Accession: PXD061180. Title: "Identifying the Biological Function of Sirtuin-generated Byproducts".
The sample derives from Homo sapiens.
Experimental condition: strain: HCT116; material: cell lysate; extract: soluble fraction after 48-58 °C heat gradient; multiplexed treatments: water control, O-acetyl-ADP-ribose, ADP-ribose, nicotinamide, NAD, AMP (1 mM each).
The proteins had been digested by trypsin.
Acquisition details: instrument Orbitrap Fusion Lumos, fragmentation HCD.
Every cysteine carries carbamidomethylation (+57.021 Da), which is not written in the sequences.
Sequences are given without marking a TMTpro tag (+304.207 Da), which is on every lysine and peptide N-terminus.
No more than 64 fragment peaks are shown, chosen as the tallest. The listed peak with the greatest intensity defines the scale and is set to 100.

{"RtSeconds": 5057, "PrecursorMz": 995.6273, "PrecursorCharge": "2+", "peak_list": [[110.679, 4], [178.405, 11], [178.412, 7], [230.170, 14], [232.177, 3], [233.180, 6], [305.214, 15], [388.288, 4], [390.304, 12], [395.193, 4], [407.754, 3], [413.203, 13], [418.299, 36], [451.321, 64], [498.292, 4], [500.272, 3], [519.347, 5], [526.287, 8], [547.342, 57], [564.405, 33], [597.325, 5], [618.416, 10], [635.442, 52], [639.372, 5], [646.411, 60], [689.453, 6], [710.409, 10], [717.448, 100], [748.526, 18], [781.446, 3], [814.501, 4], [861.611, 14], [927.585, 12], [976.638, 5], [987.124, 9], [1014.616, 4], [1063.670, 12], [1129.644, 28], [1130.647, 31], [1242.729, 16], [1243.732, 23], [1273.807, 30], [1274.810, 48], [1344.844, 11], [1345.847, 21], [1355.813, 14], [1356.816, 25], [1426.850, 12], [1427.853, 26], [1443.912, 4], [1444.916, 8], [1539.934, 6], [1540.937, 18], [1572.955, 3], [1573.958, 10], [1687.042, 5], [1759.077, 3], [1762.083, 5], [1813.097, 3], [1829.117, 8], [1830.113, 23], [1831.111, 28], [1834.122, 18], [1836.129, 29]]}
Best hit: LEVAPISDIIAIK
Confidence in the match: secure, 99%
Elemental formula: C80[13C]14H162N16[15N]4O25 | Calculated monoisotopic mass: 1989.2371 Da | Precursor error: +1.5 ppm | Explained intensity: 67% | Bond coverage: 12 of 12 | Protein's organism: Homo sapiens | Neutral mass: 1989.240 Da
Peak annotations: 717.448 is b4 | 451.321 is y1 | 646.411 is b3 | 547.342 is b2 | 635.442 is y3 | 418.299 is b1 | 564.405 is y2 | 1130.647 is b8 13C | 1273.807 is y9 | 1129.644 is b8 | 1243.732 is b9 13C | 748.526 is y4 | 1242.729 is b9 | 305.214 is cleaved tag | 861.611 is y5 | 1355.813 is b10 | 413.203 is int(PISD) | 927.585 is b6 | 1063.670 is y7 | 1426.850 is b11 | 390.304 is a1 | 1344.844 is y10 | 618.416 is a3 | 526.287 is int(PISDI) | 1539.934 is b12 | 689.453 is a4 | 519.347 is a2 | 976.638 is y6 | 639.372 is int(PISDII) | 814.501 is b5 | 1014.616 is b7 | 1443.912 is y11 | 1572.955 is y12